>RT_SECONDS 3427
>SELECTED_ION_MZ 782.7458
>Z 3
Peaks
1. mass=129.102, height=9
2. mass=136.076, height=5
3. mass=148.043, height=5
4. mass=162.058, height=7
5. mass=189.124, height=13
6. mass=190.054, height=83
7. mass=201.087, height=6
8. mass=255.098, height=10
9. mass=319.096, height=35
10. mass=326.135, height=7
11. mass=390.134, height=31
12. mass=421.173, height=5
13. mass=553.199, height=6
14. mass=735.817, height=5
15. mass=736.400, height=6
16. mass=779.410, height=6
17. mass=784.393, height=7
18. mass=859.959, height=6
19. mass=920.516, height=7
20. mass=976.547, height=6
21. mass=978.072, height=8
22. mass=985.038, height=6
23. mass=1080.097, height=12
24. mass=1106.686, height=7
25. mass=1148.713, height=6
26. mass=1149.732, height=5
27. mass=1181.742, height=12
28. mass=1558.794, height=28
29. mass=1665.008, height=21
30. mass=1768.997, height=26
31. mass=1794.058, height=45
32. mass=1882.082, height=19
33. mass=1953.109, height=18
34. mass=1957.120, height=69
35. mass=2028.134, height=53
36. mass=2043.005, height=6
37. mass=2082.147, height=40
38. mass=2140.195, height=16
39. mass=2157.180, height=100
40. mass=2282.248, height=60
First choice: [Acetyl]-M[Oxidation]EAYEQVQKGPLKLKGVAELG [probable, 90%]
Modified residues: acetylation on the N-terminus and oxidation on M1 | Formula: C104H172N26O33S | Calculated mass: 2345.2301 Da | Precursor mass error: -6.2 ppm | Cleavages seen: 7 of 20 | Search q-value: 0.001 | Protein: Protein FAM32A (FAM32A, Q9Y421) | Protein's organism: Homo sapiens | Observed mass: 2345.216 Da
Fragment ions: 136.076 (imm. Y) | 162.058 (a1) | 189.124 (y2) | 190.054 (b1) | 201.087 (internal EA) | 255.098 (b2-CH4SO) | 319.096 (b2) | 326.135 (b3-CH4SO) | 390.134 (b3) | 421.173 (internal YEQ) | 553.199 (b4) | 1106.686 (y11-H2O) | 1181.742 (y12) | 1665.008 (y16) | 1794.058 (y17) | 1957.120 (y18) | 2028.134 (y19) | 2140.195 (y20-NH3) | 2157.180 (y20)

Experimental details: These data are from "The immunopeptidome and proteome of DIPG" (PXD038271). Derived from Homo sapiens. The sample: strain: SU-DIPG35; material: cultured cells; health: diffuse intrinsic pontine glioma; medium: tumor stem medium; extract: HLA-A2 peptide pull-down (BB7.2); method: Q Exactive Plus, nanoLC-MS/MS DDA. Enzyme field: none; sample not digested.